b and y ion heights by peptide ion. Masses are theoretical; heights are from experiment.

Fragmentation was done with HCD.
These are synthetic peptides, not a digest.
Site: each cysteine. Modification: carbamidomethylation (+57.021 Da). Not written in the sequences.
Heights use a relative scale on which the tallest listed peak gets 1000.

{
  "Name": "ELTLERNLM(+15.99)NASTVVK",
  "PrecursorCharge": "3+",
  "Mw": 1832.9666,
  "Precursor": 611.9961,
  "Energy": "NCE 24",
  "ions": [[147.1128,105,"y1"],[173.1284,12,"y3++"],[243.1339,155,"b2"],[246.1812,29,"y2"],[344.1816,51,"b3"],[359.7083,21,"y7++"],[433.2260,59,"y8++"],[446.2973,25,"y4"],[489.7681,64,"y9++"],[533.3293,185,"y5"],[604.3665,89,"y6"],[624.8401,271,"y11++"],[651.3295,37,"b11++"],[689.3614,763,"y12++"],[718.4094,383,"y7"],[745.9034,430,"y13++"],[796.4272,1000,"y14++"],[844.4378,27,"b15++"],[852.9693,52,"y15++"],[856.4523,24,"b7"],[865.4448,143,"y8"]]
}

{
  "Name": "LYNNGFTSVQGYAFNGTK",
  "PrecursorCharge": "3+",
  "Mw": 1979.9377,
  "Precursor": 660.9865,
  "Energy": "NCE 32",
  "ions": [[147.1128,820,"y1"],[248.1605,175,"y2"],[277.1547,561,"b2"],[305.1819,287,"y3"],[391.1976,267,"b3"],[419.2249,374,"y4"],[493.2405,119,"y9++"],[505.2405,156,"b4"],[562.2620,563,"b5"],[566.2933,486,"y5"],[637.3304,616,"y6"],[709.3304,325,"b6"],[738.8595,139,"y14++"],[800.3937,384,"y7"],[810.3781,159,"b7"],[857.4152,1000,"y8"],[934.4341,124,"y17++"],[985.4738,504,"y9"],[1181.5586,121,"b11"]]
}

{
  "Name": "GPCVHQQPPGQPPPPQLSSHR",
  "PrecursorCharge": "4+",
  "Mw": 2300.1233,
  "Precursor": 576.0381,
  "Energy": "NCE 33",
  "ions": [[155.0815,133,"b2"],[175.1190,112,"y1"],[300.1666,44,"y5++"],[312.1779,23,"y2"],[315.1122,69,"b3"],[340.1527,36,"b6++"],[372.5367,54,"y10+++"],[399.2099,62,"y3"],[404.1819,122,"b7++"],[412.7223,120,"y7++"],[452.7083,214,"b8++"],[461.2487,633,"y8++"],[486.2419,268,"y4"],[498.9319,98,"y14+++"],[501.2347,98,"b9++"],[509.7751,540,"y9++"],[529.7454,285,"b10++"],[551.2395,85,"b5"],[558.3015,1000,"y10++"],[593.7747,896,"b11++"],[599.3260,312,"y5"],[642.3011,119,"b12++"],[679.2980,96,"b6"],[690.8275,80,"b13++"],[727.3846,148,"y6"],[747.8942,173,"y14++"],[807.3566,453,"b7"],[824.4373,683,"y7"],[904.4094,56,"b8"],[921.4901,495,"y8"],[1018.5428,183,"y9"],[1058.4836,38,"b10"],[1115.5956,100,"y10"],[1186.5422,44,"b11"]]
}

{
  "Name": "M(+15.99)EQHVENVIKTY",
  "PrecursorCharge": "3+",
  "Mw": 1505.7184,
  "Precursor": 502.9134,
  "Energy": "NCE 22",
  "ions": [[182.0812,1000,"y1"],[262.6576,53,"y4++"],[277.0853,48,"b2"],[283.1288,195,"y2"],[321.1392,111,"b5++"],[385.6605,297,"b6++"],[411.2238,255,"y3"],[442.6820,406,"b7++"],[483.2687,56,"y8++"],[492.2162,302,"b8++"],[524.3079,901,"y4"],[542.2028,139,"b4"],[551.7982,112,"y9++"],[615.8275,232,"y10++"],[623.3763,122,"y5"],[641.2712,74,"b5"],[663.3295,162,"b11++"],[680.3488,159,"y11++"],[737.4192,358,"y6"],[866.4618,165,"y7"],[884.3567,195,"b7"],[983.4251,78,"b8"],[1096.5092,86,"b9"]]
}

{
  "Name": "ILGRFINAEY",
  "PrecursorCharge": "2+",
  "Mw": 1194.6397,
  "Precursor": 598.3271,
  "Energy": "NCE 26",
  "ions": [[182.0812,700,"y1"],[227.1754,224,"b2"],[284.1969,9,"b3"],[311.1237,119,"y2"],[382.1609,58,"y3"],[407.7503,132,"b7++"],[440.2980,42,"b4"],[443.2689,233,"b8++"],[496.2038,55,"y4"],[507.7902,360,"b9++"],[541.7851,17,"y9++"],[587.3664,60,"b5"],[700.4504,389,"b6"],[814.4934,355,"b7"],[885.5305,771,"b8"],[912.4574,12,"y7"],[969.4789,573,"y8"],[1014.5731,1000,"b9"],[1082.5629,145,"y9"]]
}